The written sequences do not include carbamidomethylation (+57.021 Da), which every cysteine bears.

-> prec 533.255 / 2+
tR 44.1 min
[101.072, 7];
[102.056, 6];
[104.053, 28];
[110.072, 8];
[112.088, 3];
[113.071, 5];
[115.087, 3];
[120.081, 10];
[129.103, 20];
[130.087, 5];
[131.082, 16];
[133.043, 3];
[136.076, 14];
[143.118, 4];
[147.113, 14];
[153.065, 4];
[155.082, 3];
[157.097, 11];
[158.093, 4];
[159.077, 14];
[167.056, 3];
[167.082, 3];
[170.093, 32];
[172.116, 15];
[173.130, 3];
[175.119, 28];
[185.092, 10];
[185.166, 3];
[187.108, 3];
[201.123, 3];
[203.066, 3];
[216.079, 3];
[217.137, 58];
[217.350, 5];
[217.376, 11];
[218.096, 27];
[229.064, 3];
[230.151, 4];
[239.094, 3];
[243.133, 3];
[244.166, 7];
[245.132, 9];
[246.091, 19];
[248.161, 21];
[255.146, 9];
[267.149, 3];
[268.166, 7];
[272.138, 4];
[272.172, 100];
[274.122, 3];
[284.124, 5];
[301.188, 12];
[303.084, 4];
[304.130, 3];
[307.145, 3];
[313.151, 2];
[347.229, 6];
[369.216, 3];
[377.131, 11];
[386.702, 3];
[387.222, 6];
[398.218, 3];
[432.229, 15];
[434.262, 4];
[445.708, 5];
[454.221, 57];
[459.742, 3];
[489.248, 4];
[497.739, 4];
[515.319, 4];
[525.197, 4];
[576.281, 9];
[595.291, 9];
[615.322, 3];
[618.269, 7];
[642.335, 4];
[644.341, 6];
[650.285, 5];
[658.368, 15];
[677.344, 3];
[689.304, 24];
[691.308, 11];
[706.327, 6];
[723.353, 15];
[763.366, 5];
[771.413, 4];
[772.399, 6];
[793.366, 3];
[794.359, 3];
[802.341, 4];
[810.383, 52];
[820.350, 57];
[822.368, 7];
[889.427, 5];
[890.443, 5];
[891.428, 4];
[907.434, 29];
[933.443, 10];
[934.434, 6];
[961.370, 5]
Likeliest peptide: ASPSQYMGPK [99%]
Elemental formula: C46H72N12O15S; Share of listed intensity explained: 31%; Cleavages seen: 9 of 9; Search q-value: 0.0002; Protein: N-acyl-phosphatidylethanolamine-hydrolyzing phospholipase D (NAPEPLD, Q6IQ20); Location: 154-163; Observed mass: 1064.495 Da; Stretches of unproven order: none
Fragment matches:
454.221,y8^2
810.383,y7
907.434,y8
104.053,Imm-M
129.103,y1-H2O
131.082,a2
432.229,y4
723.353,y6
147.113,y1
136.076,Imm-Y
159.077,b2
301.188,y3
595.291,y5
244.166,y2
101.072,Imm-Q
706.327,y6-NH3
889.427,y8-H2O
130.087,y1-NH3
445.708,y8-NH3^2
497.739,y9^2
313.151,PSQ internal
Apparently also in the isolation window: NMMAACDPR [z=2] - y1 175.119, b2 246.091, y2 272.172, b3 377.131, y5 618.269, y6 689.304, y7 820.350

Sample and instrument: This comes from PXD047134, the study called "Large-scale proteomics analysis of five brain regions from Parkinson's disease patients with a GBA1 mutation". Species of origin: Homo sapiens. Non-targeted proteomics of post-mortem brain tissue from Parkinson's disease patients with a GBA1 mutation, idiopathic Parkinson's disease patients and matched controls. The study asks how protein levels and pathways differ between these groups across five brain regions. Experimental condition: material: brain tissue; clinical group: idiopathic Parkinson's disease. Peptides were produced with trypsin as the protease. Setup: Q Exactive HF, HCD.